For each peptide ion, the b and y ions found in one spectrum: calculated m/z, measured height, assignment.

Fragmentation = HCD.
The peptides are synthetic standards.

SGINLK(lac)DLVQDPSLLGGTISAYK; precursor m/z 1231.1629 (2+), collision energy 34
  147.1128: 17 = y1
  258.1448: 13 = b3
  310.1761: 16 = y2
  372.1878: 26 = b4
  381.2133: 11 = y3
  468.2453: 45 = y4
  485.2718: 40 = b5
  581.3293: 14 = y5
  682.3770: 11 = y6
  685.3879: 16 = b6
  739.3985: 15 = y7
  796.4199: 46 = y8
  800.4149: 14 = b7
  909.5040: 23 = y9
  913.4989: 14 = b8
  1012.5673: 11 = b9
  1022.5881: 9 = y10
  1206.6729: 100 = y12
  1321.6998: 23 = y13
  1449.7584: 14 = y14
  1548.8268: 17 = y15
  1661.9109: 8 = y16
  1776.9379: 9 = y17

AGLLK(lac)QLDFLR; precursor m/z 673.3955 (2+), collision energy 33
  129.0659: 2 = b2
  175.1190: 25 = y1
  242.1499: 54 = b3
  288.2030: 10 = y2
  355.2340: 7 = b4
  435.2714: 26 = y3
  496.2822: 10 = y7 2+
  550.2984: 22 = y4
  552.8242: 6 = y8 2+
  555.3501: 5 = b5
  663.3824: 36 = y5
  791.4410: 80 = y6
  991.5571: 100 = y7
  1104.6411: 33 = y8

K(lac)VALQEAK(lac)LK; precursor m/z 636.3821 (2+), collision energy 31
  147.1128: 24 = y1
  260.1969: 4 = y2
  300.1918: 41 = b2
  371.2289: 33 = b3
  394.7292: 2 = y6 2+
  451.2713: 2 = y7 2+
  460.3130: 14 = y3
  484.3130: 2 = b4
  531.3501: 11 = y4
  612.3715: 1 = b5
  660.3926: 13 = y5
  788.4512: 21 = y6
  812.4512: 2 = b7
  901.5353: 35 = y7
  972.5724: 100 = y8
  1012.5673: 3 = b8
  1071.6409: 9 = y9

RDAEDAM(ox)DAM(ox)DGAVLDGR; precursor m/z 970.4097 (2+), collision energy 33
  175.1190: 21 = y1
  232.1404: 100 = y2
  272.1353: 13 = b2
  472.2150: 10 = b4
  587.2420: 57 = b5
  687.3784: 65 = y7
  920.3414: 13 = b8
  1020.4778: 9 = y10
  1253.4409: 6 = b11

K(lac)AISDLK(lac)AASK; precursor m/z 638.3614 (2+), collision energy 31
  147.1128: 15 = y1
  234.1448: 20 = y2
  272.1605: 100 = b2
  305.1819: 16 = y3
  376.2191: 24 = y4
  385.2445: 55 = b3
  402.7267: 1 = y7 2+
  446.2427: 4 = y8 2+
  472.2766: 13 = b4
  486.2740: 2 = b8 2+
  502.7848: 2 = y9 2+
  521.7926: 1 = b9 2+
  538.3033: 8 = y10 2+
  576.3351: 11 = y5
  587.3035: 12 = b5
  689.4192: 18 = y6
  700.3876: 10 = b6
  804.4462: 25 = y7
  891.4782: 64 = y8
  900.5037: 2 = b7
  971.5408: 1 = b8
  1004.5623: 76 = y9
  1042.5779: 1 = b9
  1075.5994: 21 = y10
  1129.6100: 1 = b10

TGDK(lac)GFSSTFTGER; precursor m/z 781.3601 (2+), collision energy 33
  159.0764: 4 = b2
  175.1190: 25 = y1
  274.1034: 7 = b3
  361.1830: 10 = y3
  462.2307: 11 = y4
  474.2195: 7 = b4
  531.2409: 5 = b5
  609.2991: 12 = y5
  710.3468: 14 = y6
  797.3788: 28 = y7
  884.4108: 68 = y8
  1031.4792: 30 = y9
  1088.5007: 100 = y10
  1288.6168: 9 = y11

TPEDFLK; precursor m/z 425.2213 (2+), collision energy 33
  147.1128: 58 = y1
  199.1077: 23 = b2
  260.1969: 21 = y2
  328.1503: 2 = b3
  374.6974: 100 = y6 2+
  407.2653: 22 = y3
  443.1772: 7 = b4
  522.2922: 28 = y4
  590.2457: 2 = b5
  651.3348: 61 = y5
  748.3876: 36 = y6

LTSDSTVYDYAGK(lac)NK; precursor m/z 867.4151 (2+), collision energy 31
  147.1128: 33 = y1
  215.1390: 35 = b2
  261.1557: 28 = y2
  417.1980: 9 = b4
  461.2718: 12 = y3
  504.2300: 10 = b5
  518.2933: 44 = y4
  589.3304: 24 = y5
  605.2777: 10 = b6
  752.3937: 30 = y6
  867.4207: 100 = y7
  1030.4840: 59 = y8
  1129.5524: 17 = y9
  1216.5369: 13 = b11
  1317.6321: 4 = y11
  1432.6591: 1 = y12
  1473.6744: 2 = b13